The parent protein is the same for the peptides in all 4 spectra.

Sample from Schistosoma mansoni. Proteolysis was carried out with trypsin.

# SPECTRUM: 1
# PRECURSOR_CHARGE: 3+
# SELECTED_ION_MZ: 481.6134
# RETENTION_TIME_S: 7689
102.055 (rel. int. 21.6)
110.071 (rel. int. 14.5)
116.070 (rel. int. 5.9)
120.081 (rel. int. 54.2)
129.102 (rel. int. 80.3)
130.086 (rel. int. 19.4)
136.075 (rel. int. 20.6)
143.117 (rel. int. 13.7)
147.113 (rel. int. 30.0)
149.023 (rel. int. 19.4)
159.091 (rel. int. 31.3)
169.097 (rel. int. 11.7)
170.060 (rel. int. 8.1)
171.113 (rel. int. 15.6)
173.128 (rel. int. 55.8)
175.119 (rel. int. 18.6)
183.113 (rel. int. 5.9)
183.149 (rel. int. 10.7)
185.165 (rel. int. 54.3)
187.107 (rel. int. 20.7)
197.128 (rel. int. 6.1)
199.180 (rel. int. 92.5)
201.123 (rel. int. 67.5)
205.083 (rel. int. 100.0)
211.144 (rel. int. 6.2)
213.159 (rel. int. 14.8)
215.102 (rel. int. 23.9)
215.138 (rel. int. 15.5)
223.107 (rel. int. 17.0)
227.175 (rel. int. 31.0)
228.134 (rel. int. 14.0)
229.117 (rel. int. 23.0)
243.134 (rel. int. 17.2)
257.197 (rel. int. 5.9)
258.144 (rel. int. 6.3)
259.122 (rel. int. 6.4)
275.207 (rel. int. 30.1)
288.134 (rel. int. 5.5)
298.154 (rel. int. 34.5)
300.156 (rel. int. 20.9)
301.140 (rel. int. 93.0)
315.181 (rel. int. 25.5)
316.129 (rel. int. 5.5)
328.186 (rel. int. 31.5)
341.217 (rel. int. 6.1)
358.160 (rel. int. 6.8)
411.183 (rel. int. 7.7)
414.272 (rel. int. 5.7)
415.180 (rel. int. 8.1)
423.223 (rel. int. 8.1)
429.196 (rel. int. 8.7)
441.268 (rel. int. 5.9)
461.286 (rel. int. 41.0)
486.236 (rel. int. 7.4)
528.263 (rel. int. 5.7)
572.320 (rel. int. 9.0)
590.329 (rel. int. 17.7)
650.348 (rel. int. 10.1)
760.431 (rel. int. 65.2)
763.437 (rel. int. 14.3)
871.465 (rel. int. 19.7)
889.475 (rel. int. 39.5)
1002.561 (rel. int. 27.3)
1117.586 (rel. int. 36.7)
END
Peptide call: ILVDLEGLEWKK
Posterior probability: 0.99
Fragment ions: 147.113 y(1); 275.207 y(2); 461.286 y(3); 590.329 y(4); 760.431 y(6); 889.475 y(7); 1002.561 y(8); 1117.586 y(9); 227.175 b(2); 441.268 b(4); 129.102 y(1)-18; 130.086 y(1)-17; 257.197 y(2)-18; 572.320 y(4)-18; 871.465 y(7)-18; 199.180 a(2); 300.156 internal LEG; 328.186 internal LVD; 358.160 internal DLE; 415.180 internal DLEG; 429.196 internal EGLE; 486.236 internal GLEW; 102.055 imm E; 159.091 imm W

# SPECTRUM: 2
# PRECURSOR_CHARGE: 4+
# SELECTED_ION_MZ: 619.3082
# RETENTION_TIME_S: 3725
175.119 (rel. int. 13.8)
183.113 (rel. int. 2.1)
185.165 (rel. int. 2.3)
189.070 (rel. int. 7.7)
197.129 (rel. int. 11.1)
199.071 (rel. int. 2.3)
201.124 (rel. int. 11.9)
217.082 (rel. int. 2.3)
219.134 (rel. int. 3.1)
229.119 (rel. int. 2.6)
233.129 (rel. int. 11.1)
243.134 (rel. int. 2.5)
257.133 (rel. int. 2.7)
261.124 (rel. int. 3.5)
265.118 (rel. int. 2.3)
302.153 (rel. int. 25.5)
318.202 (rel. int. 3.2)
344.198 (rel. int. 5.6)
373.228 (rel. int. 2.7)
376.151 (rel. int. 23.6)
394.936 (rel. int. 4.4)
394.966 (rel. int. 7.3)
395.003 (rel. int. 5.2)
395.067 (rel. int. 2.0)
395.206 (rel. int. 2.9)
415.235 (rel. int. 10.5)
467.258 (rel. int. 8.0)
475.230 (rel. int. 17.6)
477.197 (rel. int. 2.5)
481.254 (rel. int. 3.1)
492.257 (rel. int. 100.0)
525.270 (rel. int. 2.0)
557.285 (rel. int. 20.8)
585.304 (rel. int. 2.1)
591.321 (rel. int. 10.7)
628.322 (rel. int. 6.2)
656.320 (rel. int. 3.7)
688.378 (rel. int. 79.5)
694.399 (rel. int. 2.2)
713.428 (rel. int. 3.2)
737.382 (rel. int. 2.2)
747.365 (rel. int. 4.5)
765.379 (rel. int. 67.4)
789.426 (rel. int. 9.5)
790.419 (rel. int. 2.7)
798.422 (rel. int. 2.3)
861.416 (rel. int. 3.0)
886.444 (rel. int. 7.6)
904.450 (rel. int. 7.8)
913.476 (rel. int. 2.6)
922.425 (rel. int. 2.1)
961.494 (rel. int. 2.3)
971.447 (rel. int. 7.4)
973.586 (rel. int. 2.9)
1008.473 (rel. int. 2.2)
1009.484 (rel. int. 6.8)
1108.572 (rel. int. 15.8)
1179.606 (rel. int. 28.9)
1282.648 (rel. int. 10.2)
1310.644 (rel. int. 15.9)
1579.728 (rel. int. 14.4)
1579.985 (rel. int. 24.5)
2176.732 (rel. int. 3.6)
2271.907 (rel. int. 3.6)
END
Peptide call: RWVDAHPVFAMPYDTPVPGYR
Posterior probability: 0.99
Fragment ions: 175.119 y(1); 395.206 y(3); 492.257 y(4); 591.321 y(5); 688.378 y(6); 789.426 y(7); 904.450 y(8); 557.285 b(4); 628.322 b(5); 765.379 b(6); 961.494 b(8); 481.254 b(8)^2; 1108.572 b(9); 1179.606 b(10); 1310.644 b(11); 475.230 y(4)-17; 886.444 y(8)-18; 1008.473 y(18)-17^2; 747.365 b(6)-18; 737.382 a(6); 1282.648 a(11); 197.129 internal PV; 199.071 internal DT-18; 217.082 internal DT; 233.129 internal PY-28; 261.124 internal PY; 344.198 internal PVF; 376.151 internal PYD; 415.235 internal PVFA; 477.197 internal PYDT

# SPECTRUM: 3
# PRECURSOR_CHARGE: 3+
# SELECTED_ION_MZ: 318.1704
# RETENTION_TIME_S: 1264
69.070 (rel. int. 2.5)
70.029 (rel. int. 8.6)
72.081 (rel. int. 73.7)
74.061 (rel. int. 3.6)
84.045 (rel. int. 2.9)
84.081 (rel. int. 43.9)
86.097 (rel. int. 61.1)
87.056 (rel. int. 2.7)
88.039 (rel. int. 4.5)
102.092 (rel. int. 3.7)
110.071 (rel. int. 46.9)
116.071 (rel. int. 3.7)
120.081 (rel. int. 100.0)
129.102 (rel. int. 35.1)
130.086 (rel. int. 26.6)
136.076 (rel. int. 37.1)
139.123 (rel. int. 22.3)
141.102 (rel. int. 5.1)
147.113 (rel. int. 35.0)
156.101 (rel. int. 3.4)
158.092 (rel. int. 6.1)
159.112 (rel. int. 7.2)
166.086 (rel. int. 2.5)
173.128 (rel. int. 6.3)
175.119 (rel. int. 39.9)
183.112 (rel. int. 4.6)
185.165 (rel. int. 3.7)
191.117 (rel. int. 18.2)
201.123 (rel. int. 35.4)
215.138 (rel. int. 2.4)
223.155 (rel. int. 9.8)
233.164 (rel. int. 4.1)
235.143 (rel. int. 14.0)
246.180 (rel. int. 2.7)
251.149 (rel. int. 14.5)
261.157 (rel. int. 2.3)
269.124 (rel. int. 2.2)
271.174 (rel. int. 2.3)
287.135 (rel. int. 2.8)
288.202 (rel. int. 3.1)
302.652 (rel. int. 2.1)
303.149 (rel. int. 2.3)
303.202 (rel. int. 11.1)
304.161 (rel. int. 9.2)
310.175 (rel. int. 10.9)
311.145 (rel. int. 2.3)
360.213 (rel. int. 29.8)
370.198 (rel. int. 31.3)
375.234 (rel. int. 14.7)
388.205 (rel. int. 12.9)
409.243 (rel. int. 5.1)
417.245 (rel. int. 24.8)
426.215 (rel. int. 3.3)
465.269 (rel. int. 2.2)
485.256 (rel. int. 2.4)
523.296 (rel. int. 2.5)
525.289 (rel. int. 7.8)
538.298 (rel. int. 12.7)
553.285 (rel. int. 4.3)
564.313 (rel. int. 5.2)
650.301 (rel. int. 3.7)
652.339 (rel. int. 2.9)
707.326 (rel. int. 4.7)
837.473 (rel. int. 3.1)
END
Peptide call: HLHFDGVK
Posterior probability: 0.99
Fragment ions: 147.113 y(1); 74.061 y(1)^2; 246.180 y(2); 303.202 y(3); 251.149 b(2); 388.205 b(3); 650.301 b(5); 707.326 b(6); 129.102 y(1)-18; 130.086 y(1)-17; 370.198 b(3)-18; 223.155 a(2); 360.213 a(3); 72.081 imm V; 84.081 imm K-17; 86.097 imm L/I; 88.039 imm D; 110.071 imm H; 120.081 imm F

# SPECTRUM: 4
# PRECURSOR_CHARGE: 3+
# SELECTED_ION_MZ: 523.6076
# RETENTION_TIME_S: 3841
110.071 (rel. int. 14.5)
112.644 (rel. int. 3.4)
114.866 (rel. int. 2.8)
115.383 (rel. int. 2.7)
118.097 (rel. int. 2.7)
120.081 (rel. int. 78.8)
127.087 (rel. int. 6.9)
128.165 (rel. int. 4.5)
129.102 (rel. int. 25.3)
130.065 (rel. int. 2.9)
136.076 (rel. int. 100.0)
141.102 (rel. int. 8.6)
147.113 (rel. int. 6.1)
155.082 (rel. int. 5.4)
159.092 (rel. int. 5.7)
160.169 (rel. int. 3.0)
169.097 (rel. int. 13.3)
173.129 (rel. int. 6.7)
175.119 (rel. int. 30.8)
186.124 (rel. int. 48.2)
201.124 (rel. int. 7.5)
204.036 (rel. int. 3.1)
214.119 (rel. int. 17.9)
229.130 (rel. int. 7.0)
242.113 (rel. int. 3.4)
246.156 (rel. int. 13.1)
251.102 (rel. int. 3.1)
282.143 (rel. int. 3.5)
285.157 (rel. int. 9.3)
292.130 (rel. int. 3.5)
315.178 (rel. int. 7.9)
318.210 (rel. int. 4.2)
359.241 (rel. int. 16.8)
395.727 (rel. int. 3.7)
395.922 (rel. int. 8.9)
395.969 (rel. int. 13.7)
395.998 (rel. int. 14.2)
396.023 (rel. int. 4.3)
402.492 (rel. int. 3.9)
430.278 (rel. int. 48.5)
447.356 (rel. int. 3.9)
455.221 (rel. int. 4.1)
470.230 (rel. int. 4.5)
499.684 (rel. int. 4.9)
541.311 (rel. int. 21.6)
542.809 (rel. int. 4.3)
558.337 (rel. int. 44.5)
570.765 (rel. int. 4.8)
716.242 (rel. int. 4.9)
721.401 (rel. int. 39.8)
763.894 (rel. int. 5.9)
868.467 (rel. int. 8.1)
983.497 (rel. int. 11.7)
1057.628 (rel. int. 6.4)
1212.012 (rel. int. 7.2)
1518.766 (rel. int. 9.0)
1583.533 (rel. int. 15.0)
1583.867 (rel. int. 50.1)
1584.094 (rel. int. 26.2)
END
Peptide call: NVATSLDFYQALAR
Posterior probability: 0.99
Fragment ions: 175.119 y(1); 246.156 y(2); 359.241 y(3); 430.278 y(4); 558.337 y(5); 721.401 y(6); 868.467 y(7); 983.497 y(8); 214.119 b(2); 285.157 b(3); 229.130 y(2)-17; 541.311 y(5)-17; 455.221 b(5)-18; 186.124 a(2); 173.129 internal SL-28; 201.124 internal SL; 292.130 internal YQ; 120.081 imm F; 136.076 imm Y

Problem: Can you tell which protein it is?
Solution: Alpha-1,4 glucan phosphorylase (A0A3Q0KNL7).

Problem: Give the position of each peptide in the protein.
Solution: HLHFDGVK (32-39), NVATSLDFYQALAR (42-55), RWVDAHPVFAMPYDTPVPGYR (213-233), ILVDLEGLEWKK (346-357).

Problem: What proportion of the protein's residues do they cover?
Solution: They account for 55 of the protein's 841 residues (7%).